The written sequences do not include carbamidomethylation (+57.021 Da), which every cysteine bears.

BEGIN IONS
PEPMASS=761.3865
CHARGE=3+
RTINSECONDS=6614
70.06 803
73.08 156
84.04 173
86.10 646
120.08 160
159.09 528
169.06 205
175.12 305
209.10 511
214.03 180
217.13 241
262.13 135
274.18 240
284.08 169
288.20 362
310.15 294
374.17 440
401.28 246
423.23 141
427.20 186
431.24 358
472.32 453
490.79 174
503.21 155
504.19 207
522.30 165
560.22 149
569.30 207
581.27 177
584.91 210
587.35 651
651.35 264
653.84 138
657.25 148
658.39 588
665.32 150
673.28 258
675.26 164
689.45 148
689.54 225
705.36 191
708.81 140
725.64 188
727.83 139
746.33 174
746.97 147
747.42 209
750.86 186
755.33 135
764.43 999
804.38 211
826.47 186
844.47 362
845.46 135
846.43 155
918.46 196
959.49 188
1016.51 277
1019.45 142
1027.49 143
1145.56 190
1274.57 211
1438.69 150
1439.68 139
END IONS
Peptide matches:
- HATLVELPFEEGDWADAILR | firm
PTMs: none | Elemental formula: C104H156N26O32 | Error: -0.1 ppm | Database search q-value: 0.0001 | Protein: Phenylacetate-CoA oxygenase subunit PaaI (paaC, I3RB87) | Species: Haloferax mediterranei | Observed mass: 2281.138 Da | Residues the ladder does not order: H1-A2, F9-E10
Fragment assignments:
b7 764.43
immonium P 70.06
y5 587.35
immonium L/I 86.10
y6 658.39
immonium W 159.09
b2 209.10
y4 472.32
y2 288.20
y7 844.47
b8^2 431.24
y1 175.12
b3 310.15
y9 1016.51
b6 651.35
y3 401.28
b10^2 569.30
y10 1145.56
y8 959.49
y13-H2O^2 750.86
y7-H2O 826.47
b5 522.30
int. PFEEGD 675.26
immonium F 120.08
int. PFEE 503.21
b13 1438.69
b4 423.23

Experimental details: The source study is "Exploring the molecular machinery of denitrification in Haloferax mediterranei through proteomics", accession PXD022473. The biological material was derived from Haloferax mediterranei ATCC 33500. The sample: strain: R-4 (ATCC 33500); material: membrane fraction (detergent micelles); genotype: wild type; treatment: anaerobic with 50 mM nitrate (denitrifying); time: 6 days anaerobic incubation; medium: 20% salt water with 0.5% yeast extract; extract: Triton X-100 solubilised membrane proteins; method: reversed-phase peptide LC, positive ESI QTOF, Auto MS/MS. Digestion was done with trypsin. Fragmentation was done with CID.